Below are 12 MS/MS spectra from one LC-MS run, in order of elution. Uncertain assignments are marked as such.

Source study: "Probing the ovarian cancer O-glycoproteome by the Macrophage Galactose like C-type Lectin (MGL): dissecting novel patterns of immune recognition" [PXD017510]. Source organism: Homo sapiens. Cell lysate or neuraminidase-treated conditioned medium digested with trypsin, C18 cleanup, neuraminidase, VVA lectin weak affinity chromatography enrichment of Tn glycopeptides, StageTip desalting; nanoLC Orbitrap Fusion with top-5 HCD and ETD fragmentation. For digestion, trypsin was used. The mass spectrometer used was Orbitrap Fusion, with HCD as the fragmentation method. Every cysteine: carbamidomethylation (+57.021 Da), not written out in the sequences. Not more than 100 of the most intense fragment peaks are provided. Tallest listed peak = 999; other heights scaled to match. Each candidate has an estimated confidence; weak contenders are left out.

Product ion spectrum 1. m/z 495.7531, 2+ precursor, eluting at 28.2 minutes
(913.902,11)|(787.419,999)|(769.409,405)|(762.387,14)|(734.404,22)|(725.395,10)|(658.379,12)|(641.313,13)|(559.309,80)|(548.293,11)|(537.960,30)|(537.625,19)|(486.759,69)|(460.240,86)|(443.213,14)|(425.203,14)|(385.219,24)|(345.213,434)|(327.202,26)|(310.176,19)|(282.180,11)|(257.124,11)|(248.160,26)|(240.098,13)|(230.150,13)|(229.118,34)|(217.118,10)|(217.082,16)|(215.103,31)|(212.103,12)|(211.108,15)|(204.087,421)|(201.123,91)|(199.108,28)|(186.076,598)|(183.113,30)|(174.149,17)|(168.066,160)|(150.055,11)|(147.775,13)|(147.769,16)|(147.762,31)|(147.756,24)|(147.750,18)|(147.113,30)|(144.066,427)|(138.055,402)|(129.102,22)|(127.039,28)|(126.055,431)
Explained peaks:
  129.102 y1-H2O
  138.055 HexNAc fragment
  144.066 HexNAc fragment
  147.113 y1
  168.066 HexNAc-2H2O
  186.076 HexNAc-H2O
  199.108 int. PT
  201.123 a2
  204.087 HexNAc
  211.108 b2-H2O
  215.103 int. VD
  229.118 b2
  230.150 y2-H2O
  248.160 y2
  310.176 b3-H2O
  327.202 y3-H2O
  345.213 y3
  425.203 b4-H2O
  443.213 b4
  460.240 y4
  559.309 y5
  641.313 b6
  658.379 y6
  787.419 Y0
Best match: EVVDPT[+203.0794]K, probability 90%
Elemental formula: C42H71N9O18 | Explained intensity: 75% | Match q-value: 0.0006

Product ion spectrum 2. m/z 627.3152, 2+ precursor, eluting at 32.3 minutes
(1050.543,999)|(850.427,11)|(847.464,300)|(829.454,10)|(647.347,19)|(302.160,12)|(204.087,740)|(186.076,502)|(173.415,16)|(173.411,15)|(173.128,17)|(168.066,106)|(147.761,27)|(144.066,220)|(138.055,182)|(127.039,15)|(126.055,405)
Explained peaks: none made
Best match: unassigned

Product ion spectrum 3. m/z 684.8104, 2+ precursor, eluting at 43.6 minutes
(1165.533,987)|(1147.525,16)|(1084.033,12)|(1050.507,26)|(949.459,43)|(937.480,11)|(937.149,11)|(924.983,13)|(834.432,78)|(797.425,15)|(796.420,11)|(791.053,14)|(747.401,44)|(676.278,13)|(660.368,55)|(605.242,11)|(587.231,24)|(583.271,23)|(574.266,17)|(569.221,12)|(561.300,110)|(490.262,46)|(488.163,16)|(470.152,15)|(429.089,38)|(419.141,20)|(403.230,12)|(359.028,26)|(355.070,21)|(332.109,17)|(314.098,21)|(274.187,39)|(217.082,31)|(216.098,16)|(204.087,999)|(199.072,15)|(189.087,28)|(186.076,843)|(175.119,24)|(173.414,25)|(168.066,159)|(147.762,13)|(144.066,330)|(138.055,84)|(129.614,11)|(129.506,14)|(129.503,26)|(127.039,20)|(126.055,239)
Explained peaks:
  138.055 HexNAc fragment
  144.066 HexNAc fragment
  168.066 HexNAc-2H2O
  175.119 y1
  186.076 HexNAc-H2O
  189.087 a2
  199.072 b2-H2O
  204.087 HexNAc
  217.082 b2
  274.187 y2
  314.098 b3-H2O
  332.109 b3
  403.230 y3
  419.141 b4
  488.163 b5-H2O
  490.262 y4
  561.300 y5
  583.271 Y0 2+
  587.231 b6-H2O
  605.242 b6
  660.368 y6
  676.278 b7
  747.401 y7
  834.432 y8
  949.459 y9
  1050.507 y10
  1165.533 Y0
Best match: DTDSSVASEVR, carrying O-linked sugar of composition HexNAc1 (+203.079 Da) at an undetermined site, probability 90%

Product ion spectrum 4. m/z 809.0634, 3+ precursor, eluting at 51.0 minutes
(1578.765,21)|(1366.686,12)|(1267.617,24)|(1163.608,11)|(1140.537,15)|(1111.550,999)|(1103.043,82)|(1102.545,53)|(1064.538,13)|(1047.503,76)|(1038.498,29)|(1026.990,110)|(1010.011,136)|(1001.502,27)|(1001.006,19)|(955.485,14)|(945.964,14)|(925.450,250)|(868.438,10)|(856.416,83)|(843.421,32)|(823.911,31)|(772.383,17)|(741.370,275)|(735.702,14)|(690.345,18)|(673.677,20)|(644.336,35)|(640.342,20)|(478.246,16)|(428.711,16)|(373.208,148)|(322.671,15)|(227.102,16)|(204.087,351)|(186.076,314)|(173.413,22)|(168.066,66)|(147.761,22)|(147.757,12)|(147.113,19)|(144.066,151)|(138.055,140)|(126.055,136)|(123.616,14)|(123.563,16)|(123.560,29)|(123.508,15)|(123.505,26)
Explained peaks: none made
Best match: none found

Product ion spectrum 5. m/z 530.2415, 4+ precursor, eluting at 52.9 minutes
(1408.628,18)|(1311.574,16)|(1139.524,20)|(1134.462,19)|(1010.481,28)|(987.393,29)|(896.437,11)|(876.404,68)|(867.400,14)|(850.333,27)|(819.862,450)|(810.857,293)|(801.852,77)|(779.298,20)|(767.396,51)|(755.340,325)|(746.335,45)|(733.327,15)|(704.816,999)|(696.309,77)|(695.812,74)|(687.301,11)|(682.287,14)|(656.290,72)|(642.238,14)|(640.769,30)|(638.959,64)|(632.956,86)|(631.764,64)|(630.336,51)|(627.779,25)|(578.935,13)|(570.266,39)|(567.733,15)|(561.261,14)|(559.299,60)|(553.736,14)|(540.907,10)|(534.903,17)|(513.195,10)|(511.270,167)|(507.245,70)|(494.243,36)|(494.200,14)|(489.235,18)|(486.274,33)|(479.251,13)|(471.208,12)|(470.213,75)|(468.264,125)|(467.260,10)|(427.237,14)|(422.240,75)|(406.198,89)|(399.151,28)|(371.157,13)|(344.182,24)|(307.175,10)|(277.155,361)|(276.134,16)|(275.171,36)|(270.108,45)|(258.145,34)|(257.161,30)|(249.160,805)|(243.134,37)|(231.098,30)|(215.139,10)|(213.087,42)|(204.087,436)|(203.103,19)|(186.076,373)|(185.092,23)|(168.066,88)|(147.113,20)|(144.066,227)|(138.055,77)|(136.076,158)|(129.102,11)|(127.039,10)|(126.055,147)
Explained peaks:
  129.102 y1-H2O
  136.076 imm Y
  138.055 HexNAc fragment
  144.066 HexNAc fragment
  147.113 y1
  168.066 HexNAc-2H2O
  186.076 HexNAc-H2O
  203.103 int. ET-CO
  204.087 HexNAc
  213.087 int. ET-H2O
  215.139 int. LE-CO
  231.098 int. ET
  243.134 int. LE
  249.160 a2
  257.161 y2-H2O
  258.145 y2-NH3
  270.108 int. PGD
  275.171 y2
  276.134 int. FQ
  277.155 b2
  344.182 int. LET
  371.157 int. TPGD
  399.151 int. PGDE
  406.198 b3
  422.240 y3
  470.213 y12 3+
  479.251 a4
  489.235 b4-H2O
  507.245 b4
  513.195 int. PGDEN
  559.299 y4
  561.261 y9-H2O 2+
  570.266 y9 2+
  627.779 y10 2+
  630.336 y5
  638.959 Y0 3+
  642.238 int. PGDENE
  656.290 y11 2+
  695.812 y12-H2O 2+
  696.309 y12-NH3 2+
  704.816 y12 2+
  746.335 y13-H2O 2+
  755.340 y13 2+
  767.396 y6
  810.857 y14-H2O 2+
  819.862 y14 2+
  867.400 y15-H2O 2+
  876.404 y15 2+
  896.437 y7
  1010.481 y8
  1139.524 y9
  1311.574 y11
  1408.628 y12
Best match: YLET[+203.0794]PGDENEHAHFQK, probability 90%
Elemental formula: C92H132N24O34 | Explained intensity: 85% | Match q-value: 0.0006

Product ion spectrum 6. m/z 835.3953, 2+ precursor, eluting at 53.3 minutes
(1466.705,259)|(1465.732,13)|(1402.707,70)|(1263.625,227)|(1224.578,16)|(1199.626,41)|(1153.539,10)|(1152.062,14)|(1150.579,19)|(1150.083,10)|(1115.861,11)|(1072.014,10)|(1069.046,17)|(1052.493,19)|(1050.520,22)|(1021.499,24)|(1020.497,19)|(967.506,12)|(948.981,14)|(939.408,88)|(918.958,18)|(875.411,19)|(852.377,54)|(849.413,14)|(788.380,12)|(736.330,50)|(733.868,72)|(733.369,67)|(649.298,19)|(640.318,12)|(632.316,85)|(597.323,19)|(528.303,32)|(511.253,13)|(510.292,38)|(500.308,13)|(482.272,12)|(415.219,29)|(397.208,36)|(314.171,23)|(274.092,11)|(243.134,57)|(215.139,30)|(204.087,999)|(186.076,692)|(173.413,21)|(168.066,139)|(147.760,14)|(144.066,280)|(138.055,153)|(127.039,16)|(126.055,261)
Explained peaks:
  138.055 HexNAc fragment
  144.066 HexNAc fragment
  168.066 HexNAc-2H2O
  186.076 HexNAc-H2O
  204.087 HexNAc
  215.139 a2
  243.134 b2
  314.171 b3
  397.208 b4-H2O
  415.219 b4
  500.308 a5
  510.292 b5-H2O
  511.253 y9 2+
  528.303 b5
  597.323 b6-H2O
  632.316 Y0 2+
  649.298 y5
  736.330 y6
  849.413 y7
  1021.499 y9
  1263.625 Y0
  1466.705 Y1
Best match: LEATISPETM[+15.9949]R and O-linked sugar of composition HexNAc2 (+406.159 Da), position not fixed by the fragments, probability 90%

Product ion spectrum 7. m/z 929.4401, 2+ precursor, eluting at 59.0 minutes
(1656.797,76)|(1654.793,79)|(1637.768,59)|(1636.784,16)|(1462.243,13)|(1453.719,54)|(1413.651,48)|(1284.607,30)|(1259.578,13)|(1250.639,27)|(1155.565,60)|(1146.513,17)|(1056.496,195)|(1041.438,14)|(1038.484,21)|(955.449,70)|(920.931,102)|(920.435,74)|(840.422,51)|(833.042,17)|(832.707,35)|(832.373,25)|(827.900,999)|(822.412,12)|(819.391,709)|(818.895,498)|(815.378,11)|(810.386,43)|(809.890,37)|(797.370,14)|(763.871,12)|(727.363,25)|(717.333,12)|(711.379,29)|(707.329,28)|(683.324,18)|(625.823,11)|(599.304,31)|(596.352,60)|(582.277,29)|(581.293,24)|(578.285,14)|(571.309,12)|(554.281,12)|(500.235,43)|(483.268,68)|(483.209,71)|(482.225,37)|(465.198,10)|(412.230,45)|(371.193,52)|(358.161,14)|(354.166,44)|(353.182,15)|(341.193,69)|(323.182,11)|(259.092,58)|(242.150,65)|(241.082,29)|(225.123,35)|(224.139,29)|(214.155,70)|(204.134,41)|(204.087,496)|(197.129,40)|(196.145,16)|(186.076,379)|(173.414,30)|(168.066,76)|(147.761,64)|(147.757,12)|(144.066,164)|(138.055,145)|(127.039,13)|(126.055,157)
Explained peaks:
  138.055 HexNAc fragment
  144.066 HexNAc fragment
  168.066 HexNAc-2H2O
  186.076 HexNAc-H2O
  204.087 HexNAc
  204.134 y2
  214.155 a2
  224.139 b2-H2O
  225.123 b2-NH3
  241.082 int. EE-H2O
  242.150 b2
  259.092 int. EE
  323.182 y3-H2O
  341.193 y3
  353.182 b3-H2O
  354.166 b3-NH3
  358.161 int. EEV
  371.193 b3
  412.230 y4
  482.225 b4-H2O
  483.209 b4-NH3
  483.268 y5
  500.235 b4
  571.309 a5
  578.285 y11 2+
  581.293 b5-H2O
  582.277 b5-NH3
  596.352 y6
  599.304 b5
  683.324 b6-NH3
  707.329 y13 2+
  711.379 y7
  717.333 b13-H2O 2+
  763.871 y14 2+
  797.370 b7-H2O
  815.378 b7
  822.412 y8-H2O
  827.900 Y0 2+
  840.422 y8
  955.449 y9
  1038.484 y10-H2O
  1041.438 b9-H2O
  1056.496 y10
  1155.565 y11
  1284.607 y12
  1413.651 y13
  1654.793 Y0
Best match: QLEEVT[+203.0794]DEDIAAHGK, probability 90%
Elemental formula: C77H124N20O33 | Explained intensity: 64% | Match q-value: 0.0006

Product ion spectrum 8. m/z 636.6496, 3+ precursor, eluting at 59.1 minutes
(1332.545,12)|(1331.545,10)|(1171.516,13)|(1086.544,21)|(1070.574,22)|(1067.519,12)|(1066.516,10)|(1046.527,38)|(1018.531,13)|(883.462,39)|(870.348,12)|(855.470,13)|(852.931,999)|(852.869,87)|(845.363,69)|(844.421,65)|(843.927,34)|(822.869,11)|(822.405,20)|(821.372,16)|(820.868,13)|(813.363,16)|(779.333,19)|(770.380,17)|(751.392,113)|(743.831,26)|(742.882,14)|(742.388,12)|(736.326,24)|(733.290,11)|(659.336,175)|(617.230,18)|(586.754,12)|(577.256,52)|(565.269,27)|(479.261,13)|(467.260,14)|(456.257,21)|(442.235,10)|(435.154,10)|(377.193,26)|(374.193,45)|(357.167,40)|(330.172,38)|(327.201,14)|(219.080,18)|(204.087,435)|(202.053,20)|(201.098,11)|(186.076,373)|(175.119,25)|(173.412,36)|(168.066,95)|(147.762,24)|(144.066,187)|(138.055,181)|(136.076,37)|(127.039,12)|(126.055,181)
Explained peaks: none made
Best match: no reliable match

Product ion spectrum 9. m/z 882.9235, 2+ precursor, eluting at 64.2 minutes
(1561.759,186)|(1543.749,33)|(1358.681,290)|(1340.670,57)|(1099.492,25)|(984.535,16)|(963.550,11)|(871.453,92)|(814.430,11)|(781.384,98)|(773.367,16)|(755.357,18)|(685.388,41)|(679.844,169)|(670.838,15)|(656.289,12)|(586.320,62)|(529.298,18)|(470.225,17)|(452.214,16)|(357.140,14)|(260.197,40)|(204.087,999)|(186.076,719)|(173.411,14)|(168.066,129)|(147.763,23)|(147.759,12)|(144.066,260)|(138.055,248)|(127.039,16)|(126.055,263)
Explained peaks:
  138.055 HexNAc fragment
  144.066 HexNAc fragment
  168.066 HexNAc-2H2O
  186.076 HexNAc-H2O
  204.087 HexNAc
  260.197 y2
  357.140 b4-H2O
  470.225 b5-H2O
  529.298 y5
  586.320 y6
  656.289 b7-H2O
  679.844 Y0 2+
  685.388 y7
  755.357 b8-H2O
  773.367 b8
  781.384 Y1 2+
  814.430 y8
  871.453 y9
  984.535 y10
  1099.492 b12
  1358.681 Y0
  1561.759 Y1
Best match: EGTSLGEVGGPDLK and O-linked sugar of composition HexNAc2 (+406.159 Da), position not fixed by the fragments, probability 90%

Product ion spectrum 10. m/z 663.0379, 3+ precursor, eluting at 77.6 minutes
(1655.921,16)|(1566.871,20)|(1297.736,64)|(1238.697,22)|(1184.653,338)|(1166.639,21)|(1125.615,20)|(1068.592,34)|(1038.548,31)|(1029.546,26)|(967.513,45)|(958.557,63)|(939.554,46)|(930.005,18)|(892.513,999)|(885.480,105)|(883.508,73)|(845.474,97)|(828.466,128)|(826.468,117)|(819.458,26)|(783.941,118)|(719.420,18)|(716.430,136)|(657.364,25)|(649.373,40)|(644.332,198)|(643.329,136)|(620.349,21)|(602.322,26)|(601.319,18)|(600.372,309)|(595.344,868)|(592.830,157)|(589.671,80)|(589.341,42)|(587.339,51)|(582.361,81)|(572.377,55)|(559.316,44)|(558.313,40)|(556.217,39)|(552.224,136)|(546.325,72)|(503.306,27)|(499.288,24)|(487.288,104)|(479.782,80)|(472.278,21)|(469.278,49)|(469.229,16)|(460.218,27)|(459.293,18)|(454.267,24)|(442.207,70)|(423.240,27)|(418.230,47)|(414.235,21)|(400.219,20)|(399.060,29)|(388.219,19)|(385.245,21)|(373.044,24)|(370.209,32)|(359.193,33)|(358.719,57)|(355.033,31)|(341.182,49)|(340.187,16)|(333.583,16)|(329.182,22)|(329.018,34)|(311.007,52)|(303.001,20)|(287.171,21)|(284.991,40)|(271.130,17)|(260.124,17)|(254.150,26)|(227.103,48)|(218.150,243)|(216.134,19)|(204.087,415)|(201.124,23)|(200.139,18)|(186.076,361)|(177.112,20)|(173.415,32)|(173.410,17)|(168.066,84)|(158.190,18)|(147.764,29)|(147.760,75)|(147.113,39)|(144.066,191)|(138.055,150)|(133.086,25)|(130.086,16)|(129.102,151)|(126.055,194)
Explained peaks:
  129.102 y1-H2O
  130.086 y1-NH3
  138.055 HexNAc fragment
  144.066 HexNAc fragment
  147.113 y1
  168.066 HexNAc-2H2O
  186.076 HexNAc-H2O
  200.139 y2-H2O
  201.124 y2-NH3
  204.087 HexNAc
  216.134 b2
  218.150 y2
  227.103 int. PE
  260.124 int. SAT
  287.171 b3
  329.182 y3-H2O
  340.187 int. IPE
  358.719 y7 2+
  359.193 int. SATV
  370.209 b4-H2O
  385.245 int. ATVI
  388.219 b4
  400.219 y4-H2O
  414.235 y8-H2O 2+
  418.230 y4
  423.240 y8 2+
  459.293 a5
  469.229 int. PEIE
  469.278 b5-H2O
  479.782 y9 2+
  487.288 b5
  546.325 y5
  572.377 a6
  582.361 b6-H2O
  592.830 y11 2+
  595.344 Y0 3+
  600.372 b6
  649.373 y12 2+
  716.430 y7
  719.420 b14 2+
  783.941 b15 2+
  819.458 b16 2+
  826.468 b8
  828.466 y16 2+
  845.474 y8
  892.513 Y0 2+
  939.554 b9
  958.557 y9
  1068.592 b10
  1125.615 b11
  1166.639 y11-H2O
  1184.653 y11
  1238.697 b12
  1297.736 y12
  1566.871 b15
  1655.921 y16
Best match: KSATVIPEIEGIKAEAK with O-linked sugar of composition HexNAc1 (+203.079 Da) (unlocalised), probability 90%

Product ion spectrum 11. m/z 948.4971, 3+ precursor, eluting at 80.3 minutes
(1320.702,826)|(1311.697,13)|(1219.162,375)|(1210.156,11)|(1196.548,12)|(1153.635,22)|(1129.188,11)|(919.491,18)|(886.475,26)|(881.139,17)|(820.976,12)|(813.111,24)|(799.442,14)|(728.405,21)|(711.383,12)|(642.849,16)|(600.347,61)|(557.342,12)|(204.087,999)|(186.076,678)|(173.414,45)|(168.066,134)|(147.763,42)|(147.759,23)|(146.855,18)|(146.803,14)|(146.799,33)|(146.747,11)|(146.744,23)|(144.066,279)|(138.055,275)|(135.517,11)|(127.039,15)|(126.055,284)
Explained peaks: none made
Best match: unidentified

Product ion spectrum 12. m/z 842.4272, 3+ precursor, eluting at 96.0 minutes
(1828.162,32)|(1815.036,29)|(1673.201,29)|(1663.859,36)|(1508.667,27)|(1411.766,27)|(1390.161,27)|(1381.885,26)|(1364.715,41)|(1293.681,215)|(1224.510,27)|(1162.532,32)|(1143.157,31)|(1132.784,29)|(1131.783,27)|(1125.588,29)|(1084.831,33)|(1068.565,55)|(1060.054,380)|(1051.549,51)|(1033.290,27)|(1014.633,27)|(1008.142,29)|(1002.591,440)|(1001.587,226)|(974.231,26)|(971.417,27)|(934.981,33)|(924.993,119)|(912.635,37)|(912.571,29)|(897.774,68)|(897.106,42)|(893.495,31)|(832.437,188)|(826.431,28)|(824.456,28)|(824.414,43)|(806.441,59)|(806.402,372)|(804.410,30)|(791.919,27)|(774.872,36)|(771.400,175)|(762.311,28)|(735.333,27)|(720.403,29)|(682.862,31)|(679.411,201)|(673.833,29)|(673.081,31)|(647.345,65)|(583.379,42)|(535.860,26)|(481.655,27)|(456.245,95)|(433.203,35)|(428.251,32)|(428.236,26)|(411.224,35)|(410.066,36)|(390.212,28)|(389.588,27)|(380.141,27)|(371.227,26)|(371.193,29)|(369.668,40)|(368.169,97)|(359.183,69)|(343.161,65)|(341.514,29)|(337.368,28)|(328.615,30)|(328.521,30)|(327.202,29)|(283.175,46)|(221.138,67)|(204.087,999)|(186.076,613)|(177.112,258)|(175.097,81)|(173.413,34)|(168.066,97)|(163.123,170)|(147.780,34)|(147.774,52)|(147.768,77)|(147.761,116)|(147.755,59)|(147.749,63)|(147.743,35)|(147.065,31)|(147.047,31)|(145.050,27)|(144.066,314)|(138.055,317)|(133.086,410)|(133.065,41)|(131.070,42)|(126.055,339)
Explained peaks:
  138.055 HexNAc fragment
  144.066 HexNAc fragment
  168.066 HexNAc-2H2O
  186.076 HexNAc-H2O
  204.087 HexNAc
  343.161 b4
  371.193 int. IQE
  428.251 a5
  433.203 y3
  456.245 b5
  647.345 y12 2+
  682.862 y13 2+
  771.400 y6
  826.431 b9
  832.437 y16 2+
  1051.549 b12
  1060.054 Y0 2+
  1068.565 y9
  1125.588 y10
  1293.681 y12
  1364.715 y13
  1663.859 y16
Best match: GLDGLPTTAPAGPSLPIQEER + O-linked sugar of composition HexNAc2 (+406.159 Da) (site open), probability 90%